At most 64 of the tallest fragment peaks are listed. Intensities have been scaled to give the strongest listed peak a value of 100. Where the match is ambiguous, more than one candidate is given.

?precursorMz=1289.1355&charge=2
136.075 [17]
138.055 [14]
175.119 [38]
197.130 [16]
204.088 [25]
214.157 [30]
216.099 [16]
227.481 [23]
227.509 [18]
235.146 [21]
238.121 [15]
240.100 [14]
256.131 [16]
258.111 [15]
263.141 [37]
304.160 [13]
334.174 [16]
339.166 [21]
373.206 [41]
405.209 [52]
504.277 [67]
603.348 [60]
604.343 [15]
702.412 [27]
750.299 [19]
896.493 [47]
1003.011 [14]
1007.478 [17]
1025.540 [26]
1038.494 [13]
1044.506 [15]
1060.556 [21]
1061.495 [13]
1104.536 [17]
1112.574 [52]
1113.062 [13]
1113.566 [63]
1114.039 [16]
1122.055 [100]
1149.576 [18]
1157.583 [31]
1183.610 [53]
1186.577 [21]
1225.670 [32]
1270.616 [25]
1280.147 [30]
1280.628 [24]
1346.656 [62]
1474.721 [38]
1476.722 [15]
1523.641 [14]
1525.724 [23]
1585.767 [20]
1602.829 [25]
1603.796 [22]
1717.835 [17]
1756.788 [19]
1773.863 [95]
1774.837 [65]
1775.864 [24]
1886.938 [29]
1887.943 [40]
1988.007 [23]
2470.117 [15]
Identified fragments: {"y1": 175.119, "y2": 304.160, "y3": 405.209, "y4": 504.277, "y5": 603.348, "y6": 702.412, "y8": 896.493, "y9": 1025.540, "y10": 1112.574, "y11": 1183.610, "y12": 1346.656, "y13": 1474.721, "y16": 1773.863, "y17": 1886.938, "y18": 1988.007, "y21++": 1122.055, "y22++": 1157.583, "b2": 263.141, "b3": 334.174, "y14-NH3": 1585.767, "y21-H2O++": 1113.062, "a2": 235.146, "precursor-NH3++": 1280.147, "internal PAS": 256.131, "internal ASTL": 373.206, "immonium Y": 136.075, "y21-H2O++ isotope": 1113.566, "y17 isotope": 1887.943}
Peptide call: VYAPASTLGNQQYASEGHVVVTER picked at isotope +1, 0.90
Formula: C112H174N32O38; Monoisotopic mass: 2575.2667 Da; Backbone bonds with an ion: 17 of 23; Protein's organism: Bos taurus; Neutral mass: 2576.256 Da (M+1 peak); Order not fixed by the main ion series: V1-Y2, P4-S6, G9-Q11, G17-H18

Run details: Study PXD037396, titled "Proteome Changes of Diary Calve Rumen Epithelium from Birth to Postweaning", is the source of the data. The sample was sourced from Bos taurus. Recorded for this sample: strain: Holstein; material: rumen epithelium. The proteins were cleaved with trypsin. The instrument in this experiment was Q Exactive HF; ions were fragmented by HCD.